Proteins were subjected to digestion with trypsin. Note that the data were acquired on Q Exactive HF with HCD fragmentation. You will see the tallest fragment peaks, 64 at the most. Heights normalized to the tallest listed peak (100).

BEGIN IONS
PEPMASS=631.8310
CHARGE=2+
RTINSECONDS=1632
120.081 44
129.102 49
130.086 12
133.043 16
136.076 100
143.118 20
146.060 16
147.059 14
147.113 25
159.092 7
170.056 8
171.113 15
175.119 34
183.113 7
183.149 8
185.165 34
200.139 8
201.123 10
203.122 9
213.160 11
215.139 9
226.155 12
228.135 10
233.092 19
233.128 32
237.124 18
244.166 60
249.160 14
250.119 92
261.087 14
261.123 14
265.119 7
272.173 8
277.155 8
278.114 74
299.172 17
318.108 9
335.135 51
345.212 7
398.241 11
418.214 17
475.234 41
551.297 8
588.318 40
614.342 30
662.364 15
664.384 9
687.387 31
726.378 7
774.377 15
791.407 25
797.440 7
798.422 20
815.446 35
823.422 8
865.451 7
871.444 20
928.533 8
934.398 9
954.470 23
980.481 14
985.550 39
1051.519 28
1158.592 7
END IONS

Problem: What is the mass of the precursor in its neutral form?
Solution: Computed: 1261.647 Da. Method: (m/z − 1.00728) × 2.

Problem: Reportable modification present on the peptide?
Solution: Yes; propionamide on C9.

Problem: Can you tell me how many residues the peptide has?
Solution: Number of residues: 11.

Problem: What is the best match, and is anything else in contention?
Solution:
* NYGIQVIGC(+71.04)PK	0.90

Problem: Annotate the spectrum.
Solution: y1-H2O (129.10), y1-NH3 (130.09), Y immonium (136.08), int GI-CO (143.12), y1 (147.11), int GI (171.11), int VI-CO (185.17), int QV-CO (200.14), int VI (213.16), y2-H2O (226.16), int QV (228.14), y2 (244.17), a2 (250.12), b2-NH3 (261.09), b2 (278.11), int GIQ (299.17), b3-NH3 (318.11), b3 (335.14), int GIQV (398.24), y3 (418.21), y4 (475.23), y5 (588.32), y6 (687.39), y7-NH3 (798.42), y7 (815.45), y8 (928.53), y9 (985.55)

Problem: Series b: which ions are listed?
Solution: b2 and b3.

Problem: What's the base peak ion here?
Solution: m/z 136.076 is Y immonium: the immonium ion of tyrosine.